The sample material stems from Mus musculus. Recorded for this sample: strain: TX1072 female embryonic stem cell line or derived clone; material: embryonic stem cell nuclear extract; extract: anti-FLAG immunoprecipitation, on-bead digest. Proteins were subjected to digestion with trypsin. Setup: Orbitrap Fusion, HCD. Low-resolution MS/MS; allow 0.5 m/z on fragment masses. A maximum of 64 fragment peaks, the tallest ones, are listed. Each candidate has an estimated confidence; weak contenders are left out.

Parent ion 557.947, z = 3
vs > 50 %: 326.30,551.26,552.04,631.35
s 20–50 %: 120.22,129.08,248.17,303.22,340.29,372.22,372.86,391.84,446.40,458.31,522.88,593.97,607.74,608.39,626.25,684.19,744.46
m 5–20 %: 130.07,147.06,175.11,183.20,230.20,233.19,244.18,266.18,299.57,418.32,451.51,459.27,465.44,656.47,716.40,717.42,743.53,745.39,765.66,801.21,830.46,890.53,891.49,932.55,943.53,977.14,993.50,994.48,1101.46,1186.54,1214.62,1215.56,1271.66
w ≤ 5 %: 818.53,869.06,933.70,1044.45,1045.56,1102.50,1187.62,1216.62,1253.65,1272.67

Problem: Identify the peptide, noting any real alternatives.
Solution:
1. AANREHCFDGIPITK: 0.99

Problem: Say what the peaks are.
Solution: 120.22 is imm F, 129.08 is y1-18 or b3^2+, 147.06 is y1, 248.17 is y2, 340.29 is b6^2+, 372.22 is y7^2+, 391.84 is b7^2+, 458.31 is y4, 459.27 is y4 isotope, 465.44 is b8^2+, 522.88 is b9^2+, 551.26 is b10^2+, 552.04 is precursor-18^3+, 607.74 is b11^2+, 656.47 is b12^2+, 743.53 is y7, 765.66 is y13^2+, 801.21 is y14^2+, 890.53 is y8, 993.50 is y9, 994.48 is y9 isotope, 1044.45 is b9, 1101.46 is b10, 1102.50 is b10 isotope, 1214.62 is b11, 1215.56 is b11 isotope

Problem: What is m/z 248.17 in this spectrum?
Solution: m/z 248.17 represents y2, namely the last 2 residues (TK), charge 1+.

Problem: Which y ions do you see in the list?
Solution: y1, y2, y4, y7, y8, y9, y13 and y14.

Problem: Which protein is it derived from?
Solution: Coronin-2B (Coro2b, Q8BH44), residues 24 to 38.

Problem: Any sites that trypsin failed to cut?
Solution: Number missed: 1, directly after R4.